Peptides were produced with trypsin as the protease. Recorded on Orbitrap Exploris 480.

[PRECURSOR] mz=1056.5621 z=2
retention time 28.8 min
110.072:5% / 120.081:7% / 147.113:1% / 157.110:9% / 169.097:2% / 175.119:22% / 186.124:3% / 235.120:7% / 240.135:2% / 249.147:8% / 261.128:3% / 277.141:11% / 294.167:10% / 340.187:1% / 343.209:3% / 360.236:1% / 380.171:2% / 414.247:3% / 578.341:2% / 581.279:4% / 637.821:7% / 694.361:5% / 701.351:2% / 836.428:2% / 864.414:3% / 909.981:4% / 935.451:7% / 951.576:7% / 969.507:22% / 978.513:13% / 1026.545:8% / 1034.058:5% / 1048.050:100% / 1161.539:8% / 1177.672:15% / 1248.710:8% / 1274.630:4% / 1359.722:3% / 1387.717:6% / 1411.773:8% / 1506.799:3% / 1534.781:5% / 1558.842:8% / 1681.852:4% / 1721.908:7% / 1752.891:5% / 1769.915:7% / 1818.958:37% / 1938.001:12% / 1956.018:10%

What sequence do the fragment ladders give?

For the precursor at m/z 1056.5621 in charge state 2+, the neutral mass is 2111.110 Da.

y ladder (C-terminus first), start = water + proton (19.018):
y1 175.119: +156.101 = R
y2 360.236: +185.117 = K(+57.02)
y4 578.341: +218.105 = perhaps A + F (order unknown)
y? 951.576: +373.235 = a gap, left open
y? 1177.672: +226.096 = perhaps E + P (order unknown)
y? 1248.710: +71.038 = A
y? 1411.773: +163.063 = Y
y? 1558.842: +147.069 = F
y? 1721.908: +163.066 = Y
y? 1818.958: +97.050 = P
y? 1956.018: +137.060 = H
Gap from the last y ion to MH+: 156.10 = R

b ions in order from the N-terminus, measured from a proton (1.007):
b2 294.167: +293.160 = perhaps H + R (order unknown)
b? 701.351: +407.184 = a gap, left open
b? 864.414: +163.063 = Y
b? 935.451: +71.037 = A
b? 1161.539: +226.088 = perhaps E + P (order unknown)
b? 1274.630: +113.091 = L/I
b? 1387.717: +113.087 = L/I
b? 1534.781: +147.064 = F
b? 1681.852: +147.071 = F
b? 1752.891: +71.039 = A
b? 1938.001: +185.110 = K(+57.02)
Last b -> MH+ - H2O (whole peptide): 156.11 = R

What the steps support is RHPYFYA[226.088]LLFFAK[Carbamidomethyl]R; they leave the rest open. L stands for leucine or isoleucine, which have the same mass.

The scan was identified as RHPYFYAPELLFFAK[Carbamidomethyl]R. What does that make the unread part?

226.088: PE, 226.095 by calculation
Calculated mass 2111.111 Da; observed 2111.110 Da.

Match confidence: 0.90
Peak labels:
m/z 110.072: immonium H
m/z 120.081: immonium F
m/z 157.110: y1-H2O
m/z 169.097: internal AP
m/z 175.119: y1
m/z 235.120: internal HP
m/z 277.141: b2-NH3
m/z 294.167: b2
m/z 340.187: internal PEL
m/z 343.209: y2-NH3
m/z 360.236: y2
m/z 414.247: y3-NH3
m/z 578.341: y4
m/z 581.279: b9++
m/z 637.821: b10++
m/z 694.361: b11++
m/z 701.351: b5
m/z 864.414: b6
m/z 909.981: y14++
m/z 935.451: b7
m/z 951.576: y7
m/z 969.507: b15++
m/z 978.513: y15++
m/z 1048.050: prec-NH3++
m/z 1161.539: b9
m/z 1177.672: y9
m/z 1248.710: y10
m/z 1274.630: b10
m/z 1359.722: a11
m/z 1387.717: b11
m/z 1411.773: y11
m/z 1506.799: a12
m/z 1534.781: b12
m/z 1558.842: y12
m/z 1681.852: b13
m/z 1721.908: y13
m/z 1752.891: b14
m/z 1818.958: y14
m/z 1938.001: b15
m/z 1956.018: y15